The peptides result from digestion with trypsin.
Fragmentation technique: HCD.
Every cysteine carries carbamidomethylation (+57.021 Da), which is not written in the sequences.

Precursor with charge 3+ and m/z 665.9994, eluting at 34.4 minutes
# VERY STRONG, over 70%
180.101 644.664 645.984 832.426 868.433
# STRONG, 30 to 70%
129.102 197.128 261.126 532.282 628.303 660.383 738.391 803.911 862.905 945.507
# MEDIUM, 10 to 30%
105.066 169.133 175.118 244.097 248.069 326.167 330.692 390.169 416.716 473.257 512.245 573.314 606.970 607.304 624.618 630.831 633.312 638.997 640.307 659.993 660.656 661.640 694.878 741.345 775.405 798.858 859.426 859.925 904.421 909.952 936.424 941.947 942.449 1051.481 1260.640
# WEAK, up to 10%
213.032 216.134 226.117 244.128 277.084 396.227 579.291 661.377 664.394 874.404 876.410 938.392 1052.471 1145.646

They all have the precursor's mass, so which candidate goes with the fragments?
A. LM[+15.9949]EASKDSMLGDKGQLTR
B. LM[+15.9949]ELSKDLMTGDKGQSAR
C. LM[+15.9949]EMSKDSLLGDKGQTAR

C. Number of matched b and y ions: 6 for A, 6 for B and 21 for C.

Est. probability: 99%
Peak identities: 644.664 = precursor-CH4SO+++, 868.433 = y(16)++, 832.426 = y(8)+, 532.282 = y(5)+, 738.391 = y(14)++, 628.303 = y(17)+++, 803.911 = y(15)++, 261.126 = b(2)+, 660.383 = y(6)+, 945.507 = y(9)+, 197.128 = b(2)-CH4SO+, 390.169 = b(3)+, 859.925 = y(16)-NH3++, 175.118 = y(1)+, 473.257 = y(9)++, 859.426 = y(16)-H2O++, 694.878 = y(13)++, 416.716 = y(8)++, 775.405 = y(7)+, 330.692 = y(6)++, 942.449 = y(17)++ 13C, 573.314 = y(11)++, 630.831 = y(12)++, 1051.481 = b(9)+, 909.952 = y(17)-CH4SO++, 941.947 = y(17)++, 326.167 = b(3)-CH4SO+, 659.993 = precursor-H2O+++, 1260.640 = y(12)+, 244.128 = internal-KD, 938.392 = b(8)+, 216.134 = internal-SK, 579.291 = y(16)+++, 277.084 = internal-M[+15.9949]E